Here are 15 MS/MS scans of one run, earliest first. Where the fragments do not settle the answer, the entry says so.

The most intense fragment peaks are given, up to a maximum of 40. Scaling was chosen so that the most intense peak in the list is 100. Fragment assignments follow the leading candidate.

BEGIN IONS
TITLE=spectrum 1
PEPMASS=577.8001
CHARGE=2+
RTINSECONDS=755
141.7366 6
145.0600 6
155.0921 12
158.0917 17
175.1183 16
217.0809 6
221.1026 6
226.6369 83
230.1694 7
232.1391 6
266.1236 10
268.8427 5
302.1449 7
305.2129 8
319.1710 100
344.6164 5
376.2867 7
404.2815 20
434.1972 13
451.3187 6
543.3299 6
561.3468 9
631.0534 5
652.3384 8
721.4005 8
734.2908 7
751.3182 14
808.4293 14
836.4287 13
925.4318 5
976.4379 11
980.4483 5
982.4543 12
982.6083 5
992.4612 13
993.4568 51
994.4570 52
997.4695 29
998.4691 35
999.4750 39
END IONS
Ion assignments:
  158.09 y1-17
  175.12 y1
  232.14 y2
  302.14 y3-17
  305.21 whole tag
  319.17 y3
  376.29 a1
  404.28 b1
  434.20 y4
  721.40 b4
  734.29 y7-17
  751.32 y7
  808.43 a5
  836.43 b5
Sequence: [+304.2071]-VTSEDSGR
Estimated probability: 0.85
Competing matches: another sequence or form (prob. 0.15)
Bond coverage: 5 of 7
Protein's organism: Mus musculus
Neutral mass: 1153.586 Da

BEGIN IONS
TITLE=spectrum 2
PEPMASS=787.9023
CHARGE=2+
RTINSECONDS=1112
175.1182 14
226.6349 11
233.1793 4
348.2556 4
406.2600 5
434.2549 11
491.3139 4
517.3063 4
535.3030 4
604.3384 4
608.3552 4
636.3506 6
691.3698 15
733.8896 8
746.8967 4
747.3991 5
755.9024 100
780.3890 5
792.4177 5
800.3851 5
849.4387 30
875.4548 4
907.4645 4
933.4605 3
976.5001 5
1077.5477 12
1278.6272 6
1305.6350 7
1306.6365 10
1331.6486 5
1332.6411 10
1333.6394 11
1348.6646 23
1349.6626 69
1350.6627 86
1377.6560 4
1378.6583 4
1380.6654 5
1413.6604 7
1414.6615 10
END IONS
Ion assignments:
  175.12 y1
  406.26 a1
  434.25 b1
  517.31 y4
  535.30 b2
  604.34 y5
  608.36 a3
  636.35 b3
  691.37 y6
  755.90 precursor-64(2+)
  792.42 y7
  875.45 y8-64
  907.46 b6-64
  976.50 y9-64
  1077.55 y10-64
Sequence: [+304.2071]-ETTM[+15.9949]TSSTQIR
Estimated probability: 0.90
Competing matches: none
Bond coverage: 8 of 10
Protein's organism: Mus musculus
Neutral mass: 1573.790 Da

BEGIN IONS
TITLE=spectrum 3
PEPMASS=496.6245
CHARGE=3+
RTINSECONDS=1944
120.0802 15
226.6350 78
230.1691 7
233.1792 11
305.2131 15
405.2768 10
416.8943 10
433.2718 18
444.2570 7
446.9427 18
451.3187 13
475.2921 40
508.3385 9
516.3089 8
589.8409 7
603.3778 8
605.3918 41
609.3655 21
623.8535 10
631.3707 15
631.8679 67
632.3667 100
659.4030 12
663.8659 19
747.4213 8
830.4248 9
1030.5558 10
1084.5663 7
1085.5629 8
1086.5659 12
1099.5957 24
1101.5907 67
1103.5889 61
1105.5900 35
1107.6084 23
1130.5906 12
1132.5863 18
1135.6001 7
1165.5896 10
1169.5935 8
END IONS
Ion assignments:
  120.08 imm. F
  305.21 whole tag
  405.28 a1
  433.27 b1
  451.32 y1
  475.29 precursor-64(3+)
  508.34 y2
  516.31 b2-64
  605.39 y3
Sequence: [+304.2071]-QM[+15.9949]FRPGK[+304.2071]
Estimated probability: 0.90
Competing matches: none
Bond coverage: 4 of 6
Protein's organism: Mus musculus
Neutral mass: 1486.852 Da

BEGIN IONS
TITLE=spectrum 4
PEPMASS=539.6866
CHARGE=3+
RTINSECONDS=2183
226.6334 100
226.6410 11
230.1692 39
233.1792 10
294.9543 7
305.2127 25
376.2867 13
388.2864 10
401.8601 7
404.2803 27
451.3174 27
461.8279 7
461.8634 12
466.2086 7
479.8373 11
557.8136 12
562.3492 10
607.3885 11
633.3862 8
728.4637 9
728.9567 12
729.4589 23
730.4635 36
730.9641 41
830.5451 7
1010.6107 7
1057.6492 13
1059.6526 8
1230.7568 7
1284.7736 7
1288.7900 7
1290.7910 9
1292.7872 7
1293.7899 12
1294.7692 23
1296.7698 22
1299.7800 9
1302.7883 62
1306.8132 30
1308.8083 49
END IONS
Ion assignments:
  305.21 whole tag
  376.29 a1
  404.28 b1
  451.32 y1
  562.35 b3
  607.39 y6(2+)
  633.39 b4
Sequence: [+304.2071]-VTGATK[+304.2071]K[+304.2071]
Estimated probability: 0.90
Competing matches: none
Bond coverage: 4 of 6
Protein's organism: Mus musculus
Neutral mass: 1616.038 Da

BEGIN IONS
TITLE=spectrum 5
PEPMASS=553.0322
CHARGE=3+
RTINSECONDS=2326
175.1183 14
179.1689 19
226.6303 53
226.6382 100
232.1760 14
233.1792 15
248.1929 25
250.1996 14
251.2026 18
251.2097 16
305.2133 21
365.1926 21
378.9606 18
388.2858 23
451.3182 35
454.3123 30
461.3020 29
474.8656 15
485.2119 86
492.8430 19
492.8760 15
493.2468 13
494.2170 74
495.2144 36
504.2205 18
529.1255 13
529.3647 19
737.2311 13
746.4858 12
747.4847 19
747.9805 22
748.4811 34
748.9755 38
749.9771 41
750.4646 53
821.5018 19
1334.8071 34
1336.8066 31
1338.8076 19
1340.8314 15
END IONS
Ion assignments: nothing assigned
Sequence: none found
Neutral mass: 1656.075 Da

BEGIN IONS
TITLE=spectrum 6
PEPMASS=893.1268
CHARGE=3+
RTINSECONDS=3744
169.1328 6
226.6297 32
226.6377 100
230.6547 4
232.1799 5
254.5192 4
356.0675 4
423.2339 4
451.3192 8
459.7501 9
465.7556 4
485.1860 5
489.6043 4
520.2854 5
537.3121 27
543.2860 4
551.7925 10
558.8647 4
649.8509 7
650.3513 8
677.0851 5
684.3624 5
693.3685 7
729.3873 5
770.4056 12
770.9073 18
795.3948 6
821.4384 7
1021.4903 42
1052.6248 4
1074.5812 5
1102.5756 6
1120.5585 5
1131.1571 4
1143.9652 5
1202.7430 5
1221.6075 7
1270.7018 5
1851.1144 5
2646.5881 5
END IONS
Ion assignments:
  423.23 y4-17
  459.75 b6(2+)
  485.19 int(PEEE)
  520.29 y5-17
  537.31 y5
  551.79 b8(2+)
  649.85 b10(2+)
  650.35 b10(2+)+i
  684.36 b11-18(2+)
  693.37 b11(2+)
  770.41 b13-18(2+)
  770.91 b13-18(2+)+i
  795.39 y7
  821.44 b5
  1021.49 y9
  1074.58 a8
  1102.58 b8
  1120.56 y10
  1221.61 y11
Sequence: [+304.2071]-RSDSAPPSPVSATVPEEEPPAPR
Estimated probability: 0.90
Competing matches: none
Bond coverage: 10 of 22
Protein's organism: Mus musculus
Neutral mass: 2676.359 Da

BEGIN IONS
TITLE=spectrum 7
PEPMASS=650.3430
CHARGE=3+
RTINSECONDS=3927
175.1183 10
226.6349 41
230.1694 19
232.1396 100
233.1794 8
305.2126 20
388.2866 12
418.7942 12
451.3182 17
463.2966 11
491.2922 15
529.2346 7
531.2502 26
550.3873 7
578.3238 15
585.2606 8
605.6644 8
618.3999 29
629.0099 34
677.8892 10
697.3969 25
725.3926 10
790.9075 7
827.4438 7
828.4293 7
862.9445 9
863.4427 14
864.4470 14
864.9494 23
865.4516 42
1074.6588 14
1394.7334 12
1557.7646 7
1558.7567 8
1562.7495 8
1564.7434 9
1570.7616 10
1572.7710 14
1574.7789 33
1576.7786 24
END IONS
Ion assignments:
  175.12 y1
  232.14 y2
  305.21 whole tag
  463.30 a1
  491.29 b1
  531.25 y5
  578.32 b2
  629.01 precursor-64(3+)
  697.40 a3
  725.39 b3
  1394.73 y10-64
Sequence: [+304.2071]-WSFM[+15.9949]NK[+304.2071]PSDGR
Estimated probability: 0.99
Competing matches: none
Bond coverage: 6 of 10
Protein's organism: Mus musculus
Neutral mass: 1948.007 Da

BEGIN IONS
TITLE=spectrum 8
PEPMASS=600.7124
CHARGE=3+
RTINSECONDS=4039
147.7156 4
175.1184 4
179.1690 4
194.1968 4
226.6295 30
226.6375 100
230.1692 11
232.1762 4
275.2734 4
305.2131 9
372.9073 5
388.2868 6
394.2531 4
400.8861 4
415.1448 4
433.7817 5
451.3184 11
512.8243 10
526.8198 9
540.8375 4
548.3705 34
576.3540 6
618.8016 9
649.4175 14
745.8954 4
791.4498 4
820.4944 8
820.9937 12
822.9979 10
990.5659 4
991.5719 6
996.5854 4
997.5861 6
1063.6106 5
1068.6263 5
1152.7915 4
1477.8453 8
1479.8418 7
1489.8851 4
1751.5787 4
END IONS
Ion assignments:
  305.21 whole tag
  433.78 b2(2+)
  451.32 y1
  526.82 b3(2+)
  548.37 y2
  576.35 b4(2+)
  649.42 y3
  1063.61 y6
Sequence: [+304.2071]-K[+304.2071]EWVTPK[+304.2071]
Estimated probability: 0.95
Competing matches: none
Bond coverage: 6 of 6
Protein's organism: Mus musculus
Neutral mass: 1799.115 Da

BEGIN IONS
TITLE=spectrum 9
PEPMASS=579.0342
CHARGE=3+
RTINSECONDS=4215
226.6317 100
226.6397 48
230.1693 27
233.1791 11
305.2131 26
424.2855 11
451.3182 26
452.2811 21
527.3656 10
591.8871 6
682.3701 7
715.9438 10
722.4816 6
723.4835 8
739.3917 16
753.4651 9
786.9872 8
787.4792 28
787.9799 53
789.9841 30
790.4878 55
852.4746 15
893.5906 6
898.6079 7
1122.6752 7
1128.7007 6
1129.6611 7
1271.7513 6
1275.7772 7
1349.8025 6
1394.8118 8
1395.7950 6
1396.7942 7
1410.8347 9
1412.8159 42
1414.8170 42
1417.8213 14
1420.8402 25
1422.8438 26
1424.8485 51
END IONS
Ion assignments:
  305.21 whole tag
  424.29 a1
  451.32 y1
  452.28 b1
  527.37 y4(2+)
  591.89 y5(2+)
  682.37 b3
  739.39 b4
  852.47 b5
Sequence: [+304.2071]-FTEGLK[+304.2071]K[+304.2071]
Estimated probability: 0.90
Competing matches: none
Bond coverage: 6 of 6
Protein's organism: Mus musculus
Neutral mass: 1734.081 Da

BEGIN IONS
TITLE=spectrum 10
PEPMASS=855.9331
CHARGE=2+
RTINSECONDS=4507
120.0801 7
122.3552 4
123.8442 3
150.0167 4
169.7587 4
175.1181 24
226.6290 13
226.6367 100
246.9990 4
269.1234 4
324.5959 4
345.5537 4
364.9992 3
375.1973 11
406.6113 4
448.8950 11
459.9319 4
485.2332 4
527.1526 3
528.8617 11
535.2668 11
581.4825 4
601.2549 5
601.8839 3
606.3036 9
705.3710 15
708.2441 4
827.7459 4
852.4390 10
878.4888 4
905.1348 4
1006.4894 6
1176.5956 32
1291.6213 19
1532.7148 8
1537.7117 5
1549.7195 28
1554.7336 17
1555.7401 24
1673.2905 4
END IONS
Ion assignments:
  120.08 imm. F
  175.12 y1
  375.20 y3
  485.23 int(LQNE)
  535.27 b2
  601.25 y5-17
  606.30 b3
  705.37 b4
  852.44 b5
  1006.49 y8
  1176.60 y10
  1291.62 y11
Sequence: [+304.2071]-DDAVFLQNEAER
Estimated probability: 0.95
Competing matches: none
Bond coverage: 7 of 11
Protein's organism: Mus musculus
Neutral mass: 1709.852 Da

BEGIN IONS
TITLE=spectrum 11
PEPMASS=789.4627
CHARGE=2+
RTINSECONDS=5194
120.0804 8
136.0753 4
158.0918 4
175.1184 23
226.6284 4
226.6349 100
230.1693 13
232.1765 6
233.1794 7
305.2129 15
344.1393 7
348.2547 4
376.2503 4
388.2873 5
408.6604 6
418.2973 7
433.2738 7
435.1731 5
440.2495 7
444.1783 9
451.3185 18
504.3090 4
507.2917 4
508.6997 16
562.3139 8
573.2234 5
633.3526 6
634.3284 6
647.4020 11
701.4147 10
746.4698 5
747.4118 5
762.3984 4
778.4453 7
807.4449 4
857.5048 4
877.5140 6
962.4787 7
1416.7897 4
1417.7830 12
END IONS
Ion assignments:
  136.08 imm. Y
  305.21 whole tag
  348.25 a1
  376.25 b1
  451.32 y1
  507.29 b2
  701.41 y3
  778.45 b5
  857.50 y5
  877.51 b6
Sequence: [+304.2071]-AMTLGVSYK[+304.2071]
Estimated probability: 0.85
Competing matches: another sequence or form (prob. 0.15)
Bond coverage: 6 of 8
Protein's organism: Mus musculus
Neutral mass: 1576.911 Da

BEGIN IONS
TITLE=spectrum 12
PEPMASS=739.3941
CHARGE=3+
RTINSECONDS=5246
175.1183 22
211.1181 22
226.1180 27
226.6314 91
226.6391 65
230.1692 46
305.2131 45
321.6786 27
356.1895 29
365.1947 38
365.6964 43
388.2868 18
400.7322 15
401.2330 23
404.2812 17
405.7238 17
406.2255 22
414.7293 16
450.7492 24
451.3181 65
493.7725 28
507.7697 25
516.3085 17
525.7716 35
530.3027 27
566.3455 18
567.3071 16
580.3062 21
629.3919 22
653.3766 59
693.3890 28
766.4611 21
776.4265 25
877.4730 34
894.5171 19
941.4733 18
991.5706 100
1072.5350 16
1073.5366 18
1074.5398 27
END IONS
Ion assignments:
  226.12 int(PGA)
  305.21 whole tag
  451.32 y1
  516.31 b2-64
  566.35 y2
  580.31 b2
  629.39 b3-64
  653.38 y3
  693.39 b3
  766.46 y4
  776.43 b4-64
  877.47 b5-64
  894.52 y6
  941.47 b5
  991.57 y7
Sequence: [+304.2071]-M[+15.9949]QIM[+15.9949]THFPGAISDK[+304.2071]
Estimated probability: 0.99
Competing matches: none
Bond coverage: 9 of 13
Protein's organism: Mus musculus
Neutral mass: 2215.160 Da

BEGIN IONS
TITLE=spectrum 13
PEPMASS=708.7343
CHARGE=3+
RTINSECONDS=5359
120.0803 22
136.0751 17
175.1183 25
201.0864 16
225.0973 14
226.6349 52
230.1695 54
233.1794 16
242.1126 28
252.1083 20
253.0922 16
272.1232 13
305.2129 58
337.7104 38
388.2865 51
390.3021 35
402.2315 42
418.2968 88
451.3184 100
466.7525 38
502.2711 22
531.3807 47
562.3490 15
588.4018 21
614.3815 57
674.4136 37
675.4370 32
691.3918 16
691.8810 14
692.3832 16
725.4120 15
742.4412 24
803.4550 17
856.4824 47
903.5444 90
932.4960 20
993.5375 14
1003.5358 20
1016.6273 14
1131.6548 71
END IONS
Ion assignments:
  136.08 imm. Y
  225.10 int(DH-28)
  252.11 int(HN)
  253.09 int(DH)
  305.21 whole tag
  390.30 a1
  418.30 b1
  451.32 y1
  531.38 b2
  588.40 b3
  614.38 y2
  675.44 b4
  691.88 b10(2+)
  692.38 b10(2+)+i
  725.41 y3-17
  742.44 y3
  856.48 y4
  903.54 b6
  993.54 y5
  1016.63 b7
  1131.65 b8
Sequence: [+304.2071]-LLGSLDIDHNQYK[+304.2071]
Estimated probability: 0.99
Competing matches: none
Bond coverage: 11 of 12
Neutral mass: 2123.181 Da

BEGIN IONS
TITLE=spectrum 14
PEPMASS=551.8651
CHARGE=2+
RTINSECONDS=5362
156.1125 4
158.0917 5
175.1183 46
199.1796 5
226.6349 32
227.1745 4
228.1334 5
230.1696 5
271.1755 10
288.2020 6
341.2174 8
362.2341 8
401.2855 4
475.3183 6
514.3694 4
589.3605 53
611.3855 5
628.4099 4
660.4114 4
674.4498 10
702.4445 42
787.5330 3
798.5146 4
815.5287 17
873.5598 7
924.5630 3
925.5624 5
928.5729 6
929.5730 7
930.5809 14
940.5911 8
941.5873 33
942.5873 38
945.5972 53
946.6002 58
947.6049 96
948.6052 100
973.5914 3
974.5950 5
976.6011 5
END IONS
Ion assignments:
  158.09 y1-17
  175.12 y1
  271.18 y2-17
  288.20 y2
  341.22 int(LNL)
  362.23 b1
  401.29 y3
  475.32 b2
  514.37 y4
  589.36 b3
  611.39 y5-17
  628.41 y5
  674.45 a4
  702.44 b4
  787.53 a5
  815.53 b5
Sequence: [+304.2071]-GLNLLIR
Estimated probability: 0.90
Competing matches: none
Bond coverage: 6 of 6
Protein's organism: Mus musculus
Neutral mass: 1101.716 Da

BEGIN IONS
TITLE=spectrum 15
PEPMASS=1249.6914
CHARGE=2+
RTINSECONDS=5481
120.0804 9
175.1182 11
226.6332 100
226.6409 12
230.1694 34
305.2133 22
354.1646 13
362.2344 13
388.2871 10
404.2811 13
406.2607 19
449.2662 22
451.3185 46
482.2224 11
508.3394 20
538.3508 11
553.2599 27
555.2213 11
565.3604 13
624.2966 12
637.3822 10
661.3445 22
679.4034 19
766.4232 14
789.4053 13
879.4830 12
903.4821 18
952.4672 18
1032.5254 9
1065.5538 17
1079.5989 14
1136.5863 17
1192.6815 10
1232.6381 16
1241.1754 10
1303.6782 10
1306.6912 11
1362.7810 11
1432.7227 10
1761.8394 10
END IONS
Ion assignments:
  305.21 whole tag
  362.23 b1
  449.27 b2
  451.32 y1
  565.36 y2
  661.34 b4
  679.40 y3
  789.41 b5
  879.48 y5
  952.47 b6
  1065.55 b7
  1079.60 y7
  1136.59 b8
  1192.68 y8
  1241.18 precursor-17(2+)
  1306.69 b10
  1362.78 y10
Sequence: [+304.2071]-GSPDQYLAGLLSLAENNK[+304.2071]
Estimated probability: 0.99
Competing matches: none
Bond coverage: 13 of 17
Protein's organism: Mus musculus
Neutral mass: 2497.368 Da

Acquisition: The sample comes from Mus musculus. The study examines how protein solubility changes in mouse soleus muscle during aging, profiling soluble and insoluble (insolubilome) protein fractions. Samples were multiplexed with 18-plex TMT, so each run holds a mix of conditions; the runs are basic pH reverse phase fractions of one TMT mix. Protease used: trypsin. For these measurements the instrument was Orbitrap Exploris 480 and fragmentation was done by HCD.